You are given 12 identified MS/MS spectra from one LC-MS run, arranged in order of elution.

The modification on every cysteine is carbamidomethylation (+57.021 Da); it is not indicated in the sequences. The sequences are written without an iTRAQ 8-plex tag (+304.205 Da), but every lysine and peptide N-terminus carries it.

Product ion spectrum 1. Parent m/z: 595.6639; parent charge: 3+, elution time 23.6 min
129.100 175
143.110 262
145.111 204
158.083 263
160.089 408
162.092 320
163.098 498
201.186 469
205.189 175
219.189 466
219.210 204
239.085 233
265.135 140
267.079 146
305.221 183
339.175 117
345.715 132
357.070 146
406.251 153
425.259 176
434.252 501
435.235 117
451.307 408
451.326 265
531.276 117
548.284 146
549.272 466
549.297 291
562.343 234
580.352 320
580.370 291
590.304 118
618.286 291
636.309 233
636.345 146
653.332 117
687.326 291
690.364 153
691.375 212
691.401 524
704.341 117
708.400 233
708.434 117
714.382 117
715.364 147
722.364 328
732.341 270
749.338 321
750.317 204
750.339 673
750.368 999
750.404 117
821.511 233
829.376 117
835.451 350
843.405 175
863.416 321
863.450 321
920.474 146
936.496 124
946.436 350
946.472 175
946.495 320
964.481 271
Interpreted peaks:
- 451.326: y1 +K
- 580.352: y2 +E
- 708.400: y3 +Q
- 821.511: y4 +L
- 434.252: b1 +E
- 549.272: b2 +D
- 636.309: b3 +S
- 750.368: b4 +N
- 863.450: b5 +L
- 964.481: b6 +T
- 562.343: y2-H2O
- 691.401: y3-NH3
- 531.276: b2-H2O
- 732.341: b4-H2O
- 946.472: b6-H2O
- 406.251: a1
Assignment: EDSNLTLQEK
Certainty: confident
PTMs: only the fixed ones
Theoretical neutral mass: 1783.9777 Da
Precursor mass error: -4.4 ppm
Bonds covered: 9 of 9
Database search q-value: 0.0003
From protein: IQ motif containing GTPase activating protein 1 (IQGAP1, A0ABI7Y4J9)

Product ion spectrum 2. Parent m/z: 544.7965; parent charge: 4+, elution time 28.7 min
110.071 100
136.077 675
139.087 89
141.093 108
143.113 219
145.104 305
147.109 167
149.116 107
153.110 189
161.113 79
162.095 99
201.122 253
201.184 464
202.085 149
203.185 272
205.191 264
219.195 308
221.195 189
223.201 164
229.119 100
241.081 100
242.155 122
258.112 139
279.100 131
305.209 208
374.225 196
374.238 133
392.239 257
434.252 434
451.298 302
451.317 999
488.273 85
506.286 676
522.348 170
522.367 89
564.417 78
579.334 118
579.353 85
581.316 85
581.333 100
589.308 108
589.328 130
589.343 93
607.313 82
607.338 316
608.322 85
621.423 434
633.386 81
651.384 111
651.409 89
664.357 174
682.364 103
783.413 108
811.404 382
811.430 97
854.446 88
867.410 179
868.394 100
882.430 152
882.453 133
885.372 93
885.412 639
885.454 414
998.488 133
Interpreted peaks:
- 451.317: y1 +K
- 621.423: y3 +GL
- 392.239: b1 +S
- 506.286: b2 +N
- 607.338: b3 +T
- 885.412: b5 +YD
- 581.316: y8-NH3 2+
- 488.273: b2-H2O
- 589.328: b3-H2O
- 867.410: b5-H2O
- 868.394: b5-NH3
- 579.334: a3
- 136.077: Imm-Y
- 305.209: whole tag
Assignment: SNTYDLQESNVGLK
Certainty: fairly confident
PTMs: only the fixed ones
Theoretical neutral mass: 2175.1633 Da
Precursor mass error: -2.9 ppm
Bonds covered: 6 of 13
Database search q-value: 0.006
From protein: Septin-type G domain-containing protein (SEPTIN6, A0ABI7VUJ0)

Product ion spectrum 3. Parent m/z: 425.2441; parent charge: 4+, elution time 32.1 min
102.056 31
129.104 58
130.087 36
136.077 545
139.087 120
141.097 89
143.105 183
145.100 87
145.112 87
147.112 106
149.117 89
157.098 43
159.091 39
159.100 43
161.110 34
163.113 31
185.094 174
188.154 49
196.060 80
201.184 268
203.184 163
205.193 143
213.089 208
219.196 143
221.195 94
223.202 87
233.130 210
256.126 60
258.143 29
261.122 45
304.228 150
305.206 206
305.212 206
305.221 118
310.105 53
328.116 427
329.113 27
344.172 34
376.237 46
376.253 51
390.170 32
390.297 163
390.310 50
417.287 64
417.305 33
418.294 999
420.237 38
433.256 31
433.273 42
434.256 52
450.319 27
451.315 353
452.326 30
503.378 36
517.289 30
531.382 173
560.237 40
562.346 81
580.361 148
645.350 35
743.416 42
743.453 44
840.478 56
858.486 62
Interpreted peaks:
- 451.315: y1 +K
- 580.361: y2 +E
- 743.416: y3 +Y
- 840.478: y4 +P
- 418.294: b1 +L
- 531.382: b2 +L
- 743.453: b4 +PD
- 858.486: b5 +D
- 562.346: y2-H2O
- 390.297: a1
- 503.378: a2
- 102.056: Imm-E
- 136.077: Imm-Y
- 305.212: whole tag
Assignment: LLPDDPYEK
Certainty: confident
PTMs: only the fixed ones
Theoretical neutral mass: 1696.9497 Da
Precursor mass error: -1.4 ppm
Bonds covered: 7 of 8
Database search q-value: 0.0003
From protein: Glutathione-dependent dehydroascorbate reductase (GSTO1, A0ABI7VZF3)

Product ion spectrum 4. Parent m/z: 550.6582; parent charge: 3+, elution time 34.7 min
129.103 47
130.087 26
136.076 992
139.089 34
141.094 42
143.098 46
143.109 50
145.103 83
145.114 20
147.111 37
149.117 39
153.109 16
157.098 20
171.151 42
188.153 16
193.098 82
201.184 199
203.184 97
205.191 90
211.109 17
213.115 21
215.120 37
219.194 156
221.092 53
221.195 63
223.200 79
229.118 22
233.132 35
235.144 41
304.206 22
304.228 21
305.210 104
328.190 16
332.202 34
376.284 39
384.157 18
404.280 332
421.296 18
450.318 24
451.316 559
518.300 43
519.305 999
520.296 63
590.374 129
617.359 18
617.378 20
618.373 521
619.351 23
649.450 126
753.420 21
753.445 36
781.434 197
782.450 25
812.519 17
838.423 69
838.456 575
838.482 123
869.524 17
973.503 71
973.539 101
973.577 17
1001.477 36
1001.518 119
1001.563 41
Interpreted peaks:
- 451.316: y1 +K
- 649.450: y3 +VV
- 812.519: y4 +Y
- 404.280: b1 +V
- 519.305: b2 +D
- 618.373: b3 +V
- 781.434: b4 +Y
- 838.456: b5 +G
- 1001.518: b6 +Y
- 376.284: a1
- 590.374: a3
- 753.445: a4
- 221.092: internal YG
- 136.076: Imm-Y
- 305.210: whole tag
Assignment: VDVYGYVVK
Certainty: confident
PTMs: only the fixed ones
Theoretical neutral mass: 1648.9650 Da
Precursor mass error: -7.4 ppm
Bonds covered: 7 of 8
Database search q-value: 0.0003
From protein: protein-tyrosine-phosphatase (PTPRC, A0ABI7W5B3)

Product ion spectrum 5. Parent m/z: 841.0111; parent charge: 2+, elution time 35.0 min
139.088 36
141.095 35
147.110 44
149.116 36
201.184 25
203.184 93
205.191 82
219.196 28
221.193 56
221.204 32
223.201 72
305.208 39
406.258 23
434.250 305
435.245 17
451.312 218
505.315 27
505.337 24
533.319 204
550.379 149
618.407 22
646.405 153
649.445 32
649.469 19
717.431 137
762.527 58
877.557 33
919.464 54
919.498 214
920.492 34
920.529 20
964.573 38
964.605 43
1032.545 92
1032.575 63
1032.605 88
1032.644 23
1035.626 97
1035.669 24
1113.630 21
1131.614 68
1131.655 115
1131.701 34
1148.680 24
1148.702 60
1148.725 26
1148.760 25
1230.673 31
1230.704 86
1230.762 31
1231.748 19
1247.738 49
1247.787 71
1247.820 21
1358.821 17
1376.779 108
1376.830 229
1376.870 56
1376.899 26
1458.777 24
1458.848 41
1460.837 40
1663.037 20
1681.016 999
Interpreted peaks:
- 451.312: y1 +K
- 550.379: y2 +V
- 649.445: y3 +V
- 762.527: y4 +L
- 877.557: y5 +D
- 964.605: y6 +S
- 1035.626: y7 +A
- 1148.725: y8 +L
- 1247.787: y9 +V
- 434.250: b1 +E
- 533.319: b2 +V
- 646.405: b3 +L
- 717.431: b4 +A
- 919.498: b6 +SD
- 1032.575: b7 +L
- 1131.655: b8 +V
- 1230.704: b9 +V
- 1131.701: y8-NH3
- 1230.762: y9-NH3
- 1113.630: b8-H2O
- 406.258: a1
- 505.337: a2
- 618.407: a3
- 1681.016: precursor
- 305.208: whole tag
Assignment: EVLASDLVVK
Certainty: confident
PTMs: only the fixed ones
Theoretical neutral mass: 1680.0283 Da
Precursor mass error: -12.3 ppm
Bonds covered: 9 of 9
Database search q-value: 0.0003
From protein: proton-translocating NAD(P)(+) transhydrogenase (NNT, A0ABI7ZK95)

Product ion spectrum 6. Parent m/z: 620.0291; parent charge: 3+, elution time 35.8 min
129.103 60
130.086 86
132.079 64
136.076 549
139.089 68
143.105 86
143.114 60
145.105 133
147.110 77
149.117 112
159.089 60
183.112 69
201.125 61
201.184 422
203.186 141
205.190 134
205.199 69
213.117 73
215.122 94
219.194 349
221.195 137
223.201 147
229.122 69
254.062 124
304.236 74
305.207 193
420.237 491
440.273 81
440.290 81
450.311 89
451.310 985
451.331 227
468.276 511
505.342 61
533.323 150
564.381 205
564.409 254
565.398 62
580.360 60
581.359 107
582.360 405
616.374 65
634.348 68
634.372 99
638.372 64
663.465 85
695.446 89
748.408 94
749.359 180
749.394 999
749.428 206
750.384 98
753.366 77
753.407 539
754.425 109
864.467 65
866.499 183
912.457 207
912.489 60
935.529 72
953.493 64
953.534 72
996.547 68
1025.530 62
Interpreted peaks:
- 451.310: y1 +K
- 564.409: y2 +L
- 663.465: y3 +V
- 468.276: b1 +Y
- 581.359: b2 +L
- 638.372: b3 +G
- 753.407: b4 +D
- 866.499: b5 +L
- 953.534: b6 +S
- 935.529: b6-H2O
- 440.273: a1
- 136.076: Imm-Y
Assignment: YLGDLSGGQVLK
Certainty: confident
PTMs: only the fixed ones
Theoretical neutral mass: 1857.0821 Da
Precursor mass error: -9.0 ppm
Bonds covered: 9 of 11
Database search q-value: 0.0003
From protein: Heme oxygenase (HMOX1, A0ABI7Z282)

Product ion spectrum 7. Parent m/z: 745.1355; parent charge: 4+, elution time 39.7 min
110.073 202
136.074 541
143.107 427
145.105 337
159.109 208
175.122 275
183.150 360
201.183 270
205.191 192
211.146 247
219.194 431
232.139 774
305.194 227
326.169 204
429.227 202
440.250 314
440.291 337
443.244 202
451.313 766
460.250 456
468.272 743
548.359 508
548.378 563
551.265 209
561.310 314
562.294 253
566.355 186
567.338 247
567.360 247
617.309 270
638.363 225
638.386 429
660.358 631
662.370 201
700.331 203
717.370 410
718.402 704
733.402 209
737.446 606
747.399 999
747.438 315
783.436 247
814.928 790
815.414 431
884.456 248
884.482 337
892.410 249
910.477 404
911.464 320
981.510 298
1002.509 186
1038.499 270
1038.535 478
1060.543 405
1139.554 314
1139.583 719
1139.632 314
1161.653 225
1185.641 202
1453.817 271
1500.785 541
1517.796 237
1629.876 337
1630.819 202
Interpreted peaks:
- 175.122: y1 +R
- 232.139: y2 +G
- 460.250: y4 +LD
- 660.358: y6 +VT
- 747.399: y7 +S
- 910.477: y8 +Y
- 981.510: y9 +A
- 1038.535: y10 +G
- 1139.583: y11 +T
- 468.272: b1 +Y
- 567.338: b2 +V
- 638.386: b3 +A
- 737.446: b4 +V
- 884.482: b5 +M(+15.99)
- 1500.785: b11
- 814.928: b12 2+ +Q
- 911.464: b14-NH3 2+
- 183.150: internal PL-CO
- 211.146: internal PL
- 440.250: internal QPLT
- 617.309: internal PPHIGD
- 110.073: Imm-H
- 136.074: Imm-Y
Assignment: YVAVM(+15.99)PPHIGDQPLTGAYSVTLDGR
Certainty: confident
PTMs: oxidation on M5
Theoretical neutral mass: 2976.5322 Da
Precursor mass error: -6.5 ppm
Bonds covered: 16 of 24
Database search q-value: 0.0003
From protein: NAD(P)-binding domain-containing protein (BLVRB, A0ABI8AMX9)

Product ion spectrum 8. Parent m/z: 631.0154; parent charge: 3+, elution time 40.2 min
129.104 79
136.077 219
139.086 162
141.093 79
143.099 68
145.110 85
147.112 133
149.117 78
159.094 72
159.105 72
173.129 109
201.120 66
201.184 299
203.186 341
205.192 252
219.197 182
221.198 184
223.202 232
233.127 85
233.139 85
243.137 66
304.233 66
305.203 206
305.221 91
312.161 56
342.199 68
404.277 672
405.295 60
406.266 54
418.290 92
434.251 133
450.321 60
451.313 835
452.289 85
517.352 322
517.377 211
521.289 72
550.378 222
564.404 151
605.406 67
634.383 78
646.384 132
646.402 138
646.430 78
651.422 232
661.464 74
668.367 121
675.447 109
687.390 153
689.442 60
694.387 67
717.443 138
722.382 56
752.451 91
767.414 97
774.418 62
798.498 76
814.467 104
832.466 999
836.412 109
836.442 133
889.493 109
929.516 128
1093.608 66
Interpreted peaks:
- 451.313: y1 +K
- 564.404: y2 +L
- 752.451: y4 +GM
- 434.251: b1 +E
- 521.289: b2 +S
- 634.383: b3 +I
- 836.442: b5 +SD
- 406.266: a1
Assignment: ESISDVGFGMLK
Certainty: confident
PTMs: only the fixed ones
Theoretical neutral mass: 1890.0382 Da
Precursor mass error: -7.3 ppm
Bonds covered: 7 of 11
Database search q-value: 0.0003
From protein: Alkylglycerone-phosphate synthase (AGPS, A0ABI7ZJ06)

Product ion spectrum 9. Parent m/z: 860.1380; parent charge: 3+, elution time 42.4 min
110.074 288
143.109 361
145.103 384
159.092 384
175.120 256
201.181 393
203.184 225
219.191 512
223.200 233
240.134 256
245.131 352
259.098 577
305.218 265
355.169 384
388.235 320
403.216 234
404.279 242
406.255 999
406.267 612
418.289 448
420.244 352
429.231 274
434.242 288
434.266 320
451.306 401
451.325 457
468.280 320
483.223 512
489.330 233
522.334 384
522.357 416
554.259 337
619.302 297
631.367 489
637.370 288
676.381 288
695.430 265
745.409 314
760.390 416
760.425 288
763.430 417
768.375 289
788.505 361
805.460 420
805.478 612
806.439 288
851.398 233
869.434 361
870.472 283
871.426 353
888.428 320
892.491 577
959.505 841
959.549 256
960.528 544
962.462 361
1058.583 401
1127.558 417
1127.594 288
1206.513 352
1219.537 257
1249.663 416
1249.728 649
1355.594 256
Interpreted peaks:
- 451.325: y1 +K
- 522.357: y2 +A
- 637.370: y3 +D
- 805.478: y5 +PA
- 892.491: y6 +S
- 1249.728: y9 +PFL
- 406.255: b1 +T
- 631.367: b4 +PGA
- 760.425: b5 +E
- 959.505: b7 +QA
- 1058.583: b8 +V
- 870.472: b6-H2O
- 1127.594: b9-H2O
- 483.223: internal PGAEQ
- 554.259: internal PGAEQA
Assignment: TPGAEQAVSLAPFLSPADAK
Certainty: confident
PTMs: only the fixed ones
Theoretical neutral mass: 2577.4264 Da
Precursor mass error: -13.3 ppm
Bonds covered: 11 of 19
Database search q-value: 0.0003
From protein: Tensin 3 (TNS3, A0ABI7X8N7)

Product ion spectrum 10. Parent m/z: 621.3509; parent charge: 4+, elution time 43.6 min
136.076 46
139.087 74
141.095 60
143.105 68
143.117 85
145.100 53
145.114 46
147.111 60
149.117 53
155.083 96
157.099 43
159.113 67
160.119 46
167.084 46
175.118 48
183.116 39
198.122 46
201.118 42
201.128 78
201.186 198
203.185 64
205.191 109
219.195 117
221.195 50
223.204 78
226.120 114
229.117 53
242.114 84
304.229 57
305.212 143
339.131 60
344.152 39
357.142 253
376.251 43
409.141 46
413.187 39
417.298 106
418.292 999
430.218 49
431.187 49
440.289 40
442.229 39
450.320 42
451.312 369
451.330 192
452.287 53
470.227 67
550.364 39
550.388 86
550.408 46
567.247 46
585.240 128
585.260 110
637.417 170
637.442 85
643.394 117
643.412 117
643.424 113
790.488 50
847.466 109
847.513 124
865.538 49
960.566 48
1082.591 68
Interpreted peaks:
- 451.312: y1 +K
- 550.388: y2 +V
- 637.417: y3 +S
- 865.538: y5 +DI
- 418.292: b1 +L
- 643.412: b3 +PQ
- 790.488: b4 +F
- 847.513: b5 +G
- 960.566: b6 +I
- 242.114: internal PGS
- 357.142: internal PGSD
- 470.227: internal PGSDL
- 305.212: whole tag
Assignment: LPQFGISTPGSDLDISVK
Certainty: confident
PTMs: only the fixed ones
Theoretical neutral mass: 2481.3940 Da
Precursor mass error: -7.9 ppm
Bonds covered: 9 of 17
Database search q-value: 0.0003
From protein: AHNAK nucleoprotein (AHNAK, A0ABI8ARF9)

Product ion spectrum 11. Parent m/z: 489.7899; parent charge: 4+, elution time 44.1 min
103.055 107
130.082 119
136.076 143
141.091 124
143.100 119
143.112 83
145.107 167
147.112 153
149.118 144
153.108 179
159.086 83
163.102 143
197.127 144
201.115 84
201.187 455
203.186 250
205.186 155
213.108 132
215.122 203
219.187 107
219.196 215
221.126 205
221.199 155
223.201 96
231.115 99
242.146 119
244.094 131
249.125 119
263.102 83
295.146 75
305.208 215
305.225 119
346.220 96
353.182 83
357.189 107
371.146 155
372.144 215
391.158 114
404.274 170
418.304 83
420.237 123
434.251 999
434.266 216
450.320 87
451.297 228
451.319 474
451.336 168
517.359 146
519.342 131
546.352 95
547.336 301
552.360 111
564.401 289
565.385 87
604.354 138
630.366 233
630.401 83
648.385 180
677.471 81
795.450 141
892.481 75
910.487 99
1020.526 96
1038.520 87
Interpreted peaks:
- 451.319: y1 +K
- 564.401: y2 +L
- 434.251: b1 +E
- 547.336: b2 +L
- 648.385: b3 +T
- 795.450: b4 +F
- 910.487: b5 +D
- 451.297: y5-NH3 2+
- 630.366: b3-H2O
- 892.481: b5-H2O
- 1020.526: b6-H2O
- 519.342: a2
- 391.158: internal FDQ
Assignment: ELTFDQLQLLK
Certainty: confident
PTMs: only the fixed ones
Theoretical neutral mass: 1955.1553 Da
Precursor mass error: -12.7 ppm
Bonds covered: 7 of 10
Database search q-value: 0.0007
From protein: Glycerophosphocholine phosphodiesterase 1 (GPCPD1, A0ABI7XFH8)

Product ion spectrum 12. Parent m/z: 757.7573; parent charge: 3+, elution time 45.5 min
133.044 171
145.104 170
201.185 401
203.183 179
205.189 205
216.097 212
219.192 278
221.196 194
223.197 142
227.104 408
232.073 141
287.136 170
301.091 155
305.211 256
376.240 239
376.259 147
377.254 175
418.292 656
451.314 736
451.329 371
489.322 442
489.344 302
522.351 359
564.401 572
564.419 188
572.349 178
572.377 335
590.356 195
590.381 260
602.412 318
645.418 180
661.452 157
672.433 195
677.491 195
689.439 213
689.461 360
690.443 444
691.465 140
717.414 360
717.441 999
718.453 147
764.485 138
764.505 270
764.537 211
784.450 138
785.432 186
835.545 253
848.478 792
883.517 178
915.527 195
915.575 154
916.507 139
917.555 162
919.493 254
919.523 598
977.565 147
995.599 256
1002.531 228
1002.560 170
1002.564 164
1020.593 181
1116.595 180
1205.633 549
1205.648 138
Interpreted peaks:
- 451.314: y1 +K
- 564.401: y2 +L
- 677.491: y3 +L
- 764.505: y4 +S
- 835.545: y5 +A
- 995.599: y6 +C
- 418.292: b1 +L
- 489.322: b2 +A
- 602.412: b3 +L
- 717.441: b4 +D
- 848.478: b5 +M
- 919.523: b6 +A
- 1205.648: b9 +TNA
- 977.565: y6-H2O
- 1002.560: b7-H2O
- 1116.595: b8-H2O
- 133.044: Imm-C(cam)
- 305.211: whole tag
Assignment: LALDMATNAACASLLK
Certainty: confident
PTMs: only the fixed ones
Theoretical neutral mass: 2270.2588 Da
Precursor mass error: -3.8 ppm
Bonds covered: 13 of 15
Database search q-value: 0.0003
From protein: Osteoclast stimulating factor 1 (OSTF1, A0ABI7YNR4)

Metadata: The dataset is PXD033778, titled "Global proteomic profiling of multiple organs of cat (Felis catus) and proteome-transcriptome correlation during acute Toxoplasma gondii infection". Species: Felis catus. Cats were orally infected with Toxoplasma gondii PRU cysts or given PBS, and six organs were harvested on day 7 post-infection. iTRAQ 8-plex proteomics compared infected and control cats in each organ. Recorded for this sample: time: 7 days post-infection. Digest: trypsin. For these measurements the instrument was TripleTOF 5600.